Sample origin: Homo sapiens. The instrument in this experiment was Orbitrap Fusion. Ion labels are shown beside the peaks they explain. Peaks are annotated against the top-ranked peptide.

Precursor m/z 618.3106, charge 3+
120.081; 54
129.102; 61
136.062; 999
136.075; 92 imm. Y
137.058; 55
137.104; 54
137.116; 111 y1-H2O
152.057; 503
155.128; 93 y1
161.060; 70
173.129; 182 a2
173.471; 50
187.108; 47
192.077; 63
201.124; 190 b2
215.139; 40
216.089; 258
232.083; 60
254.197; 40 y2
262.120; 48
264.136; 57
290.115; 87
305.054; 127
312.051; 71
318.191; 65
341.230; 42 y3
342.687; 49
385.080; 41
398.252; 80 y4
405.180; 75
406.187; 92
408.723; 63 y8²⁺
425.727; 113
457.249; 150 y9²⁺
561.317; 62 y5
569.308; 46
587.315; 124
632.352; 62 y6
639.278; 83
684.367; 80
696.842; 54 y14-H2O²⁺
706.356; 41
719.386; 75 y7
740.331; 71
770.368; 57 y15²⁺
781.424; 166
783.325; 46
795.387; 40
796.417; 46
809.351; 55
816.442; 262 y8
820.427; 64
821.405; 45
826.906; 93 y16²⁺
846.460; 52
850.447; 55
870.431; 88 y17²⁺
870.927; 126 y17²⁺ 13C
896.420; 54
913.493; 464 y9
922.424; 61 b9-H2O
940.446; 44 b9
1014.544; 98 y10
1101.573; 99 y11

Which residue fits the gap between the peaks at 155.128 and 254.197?
A residue mass of 99.068, that of valine (V), matches the observed gap of 99.069.

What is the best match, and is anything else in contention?
LSLEGDHSTPPSAYGSVK[Label:13C(6)15N(2)] (99%)

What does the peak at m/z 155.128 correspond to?
m/z: 155.128 | Ion: y1 | Description: the last residue (K), charge 1+

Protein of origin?
Annexin A2 (ANXA2, P07355), residues 11 to 28; number of other genes with the same peptide: 1.